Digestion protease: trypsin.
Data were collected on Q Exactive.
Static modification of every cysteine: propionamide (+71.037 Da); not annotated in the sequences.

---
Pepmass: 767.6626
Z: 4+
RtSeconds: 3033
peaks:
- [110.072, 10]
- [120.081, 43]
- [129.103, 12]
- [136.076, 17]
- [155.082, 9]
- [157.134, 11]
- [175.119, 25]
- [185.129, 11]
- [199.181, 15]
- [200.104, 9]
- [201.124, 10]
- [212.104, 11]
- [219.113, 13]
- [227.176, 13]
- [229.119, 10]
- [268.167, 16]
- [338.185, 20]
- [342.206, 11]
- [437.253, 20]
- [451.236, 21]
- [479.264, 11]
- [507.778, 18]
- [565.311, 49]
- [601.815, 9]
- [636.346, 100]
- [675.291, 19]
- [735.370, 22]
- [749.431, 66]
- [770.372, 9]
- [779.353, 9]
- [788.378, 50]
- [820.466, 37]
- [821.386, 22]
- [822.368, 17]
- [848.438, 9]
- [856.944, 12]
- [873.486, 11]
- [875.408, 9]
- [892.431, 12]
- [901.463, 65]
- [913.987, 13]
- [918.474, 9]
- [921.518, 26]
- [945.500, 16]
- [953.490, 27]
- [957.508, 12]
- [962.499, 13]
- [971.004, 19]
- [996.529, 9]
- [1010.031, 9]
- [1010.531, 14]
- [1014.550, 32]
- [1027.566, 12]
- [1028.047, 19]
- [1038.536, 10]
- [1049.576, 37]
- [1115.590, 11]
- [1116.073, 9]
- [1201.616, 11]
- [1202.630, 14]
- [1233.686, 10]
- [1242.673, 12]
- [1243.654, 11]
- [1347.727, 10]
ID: TDKGDSALLLIDLGNGHNALGATALAQVYR (prob. 99%)
Modified residues: none
Monoisotopic mass: 3066.6098 Da
Intensity explained: 72%
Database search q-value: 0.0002
Residues the ladder does not order: T1-A7, G14-H17
Peaks accounted for:
| m/z | ion |
|---|---|
| 175.119 | y1 +R |
| 338.185 | y2 +Y |
| 437.253 | y3 +V |
| 565.311 | y4 +Q |
| 636.346 | y5 +A |
| 749.431 | y6 +L |
| 820.466 | y7 +A |
| 921.518 | y8 +T |
| 1049.576 | y10 +GA |
| 1233.686 | y12 +AL |
| 1347.727 | y13 +N |
| 856.944 | y17^2+ |
| 971.004 | y19^2+ +DL |
| 675.291 | b7 |
| 788.378 | b8 +L |
| 901.463 | b9 +L |
| 451.236 | b9^2+ |
| 1014.550 | b10 +L |
| 507.778 | b10^2+ |
| 1242.673 | b12 +ID |
| 953.490 | b19^2+ |
| 1010.031 | b20^2+ +L |
| 1038.536 | b21^2+ +G |
| 848.438 | y17-NH3^2+ |
| 962.499 | y19-NH3^2+ |
| 770.372 | b8-H2O |
| 996.529 | b10-H2O |
| 1115.590 | b23-H2O^2+ |
| 1116.073 | b23-NH3^2+ |
| 1243.654 | b26-NH3^2+ |
| 157.134 | int AL-CO |
| 185.129 | int AL |
| 199.181 | int LL-CO |
| 200.104 | int AQ |
| 201.124 | int ID-CO |
| 227.176 | int LL |
| 229.119 | int ID |
| 110.072 | H immonium |
| 136.076 | Y immonium |
| 1010.531 | b20^2+ isotope |